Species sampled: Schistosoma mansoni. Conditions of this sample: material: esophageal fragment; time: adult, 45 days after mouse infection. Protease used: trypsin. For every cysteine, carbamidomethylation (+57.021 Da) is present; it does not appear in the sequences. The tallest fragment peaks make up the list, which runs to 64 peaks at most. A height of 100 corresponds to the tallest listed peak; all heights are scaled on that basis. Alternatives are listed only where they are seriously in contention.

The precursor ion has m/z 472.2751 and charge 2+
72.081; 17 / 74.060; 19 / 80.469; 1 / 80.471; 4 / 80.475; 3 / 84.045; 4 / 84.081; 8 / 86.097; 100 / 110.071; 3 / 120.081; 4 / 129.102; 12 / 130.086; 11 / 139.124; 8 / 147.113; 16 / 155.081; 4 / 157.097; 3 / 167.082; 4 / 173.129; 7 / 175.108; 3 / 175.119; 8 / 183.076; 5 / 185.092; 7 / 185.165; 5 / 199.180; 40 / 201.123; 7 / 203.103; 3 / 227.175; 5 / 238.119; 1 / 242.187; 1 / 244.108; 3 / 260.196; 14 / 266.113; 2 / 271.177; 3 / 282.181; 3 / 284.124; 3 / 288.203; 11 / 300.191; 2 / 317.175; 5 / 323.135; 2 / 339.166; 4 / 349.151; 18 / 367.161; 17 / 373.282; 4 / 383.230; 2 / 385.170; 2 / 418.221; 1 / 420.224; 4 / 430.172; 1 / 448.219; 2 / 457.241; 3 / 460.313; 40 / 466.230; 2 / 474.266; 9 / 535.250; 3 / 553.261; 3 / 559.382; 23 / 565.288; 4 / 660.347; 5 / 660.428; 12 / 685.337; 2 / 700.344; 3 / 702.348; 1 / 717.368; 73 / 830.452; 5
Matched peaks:
* 147.113 = y(1)
* 260.196 = y(2)
* 373.282 = y(3)
* 460.313 = y(4)
* 559.382 = y(5)
* 660.428 = y(6)
* 183.076 = b(2)
* 284.124 = b(3)
* 385.170 = b(4)
* 129.102 = y(1)-18
* 130.086 = y(1)-17
* 242.187 = y(2)-18
* 266.113 = b(3)-18
* 367.161 = b(4)-18
* 466.230 = b(5)-18
* 553.261 = b(6)-18
* 84.045 = a(1)
* 155.081 = a(2)
* 173.129 = internal TV-28
* 175.108 = internal TT-28
* 185.092 = internal TT-18
* 199.180 = internal LL-28
* 201.123 = internal TV
* 203.103 = internal TT
* 227.175 = internal LL
* 282.181 = internal VSL-18
* 300.191 = internal VSL
* 72.081 = Imm-V
* 74.060 = Imm-T
* 84.081 = Imm-K-17
* 86.097 = Imm-L/I
Peptide: [Gln->pyro-Glu]-QATTVSLLK, 99%
Mods: cyclisation to pyroglutamate on the N-terminus
Calculated mass: 942.5386 Da
Precursor mass error: -3.1 ppm
Explained intensity: 65%
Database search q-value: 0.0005
Protein: Spectrin beta chain (A0A3Q0KNV9)
Location: 780-788
Organism: Schistosoma mansoni
Precursor neutral mass: 942.536 Da
Stretches of unproven order: Q1-A2